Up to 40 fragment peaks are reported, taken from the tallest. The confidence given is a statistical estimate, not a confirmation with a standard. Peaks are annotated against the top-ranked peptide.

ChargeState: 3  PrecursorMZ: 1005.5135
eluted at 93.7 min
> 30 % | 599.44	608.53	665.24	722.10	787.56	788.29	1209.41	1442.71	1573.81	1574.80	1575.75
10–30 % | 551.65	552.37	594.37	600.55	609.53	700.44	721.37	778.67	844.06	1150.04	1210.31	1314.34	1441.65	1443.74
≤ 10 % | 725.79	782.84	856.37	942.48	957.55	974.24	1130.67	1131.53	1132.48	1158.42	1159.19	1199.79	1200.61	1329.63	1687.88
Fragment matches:
* 551.65 = b7^2
* 599.44 = y5
* 600.55 = y5 iso1
* 608.53 = b8^2
* 665.24 = b9^2
* 700.44 = y6
* 721.37 = b10^2
* 778.67 = y14-H2O^2
* 787.56 = y14^2
* 844.06 = y15^2
* 1130.67 = y10
* 1158.42 = b18^2
* 1199.79 = b19-H2O^2
* 1209.41 = y21^2
* 1441.65 = b10
* 1573.81 = y14
Suggested sequence: [TMT6plex]-AHC[Carbamidomethyl]ENFNLLLPSC[Carbamidomethyl]VEDSVTPITLR 90%
PTMs: a TMT 6/10/11-plex tag on the N-terminus, carbamidomethylation on C3 and carbamidomethylation on C13
Calculated monoisotopic mass: 3013.5204 Da
Error: -0.6 ppm
Backbone bonds with an ion: 8 of 23
Source protein: Integrin alpha-X (ITGAX, P20702)
Species: Homo sapiens

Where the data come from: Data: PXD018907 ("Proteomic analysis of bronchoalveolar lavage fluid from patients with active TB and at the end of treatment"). The analysed material came from Homo sapiens. Experimental condition: material: bronchoalveolar lavage fluid supernatant; mixed groups: active TB pretreatment and end of treatment in one TMT set; extract: albumin and IgG depleted, C18 StageTip fractionated peptides; fraction: fraction 6. Proteins were digested with trypsin. Which instrument and fragmentation? Orbitrap Fusion Lumos and CID. The fragment scans are low resolution (about ±0.5 m/z).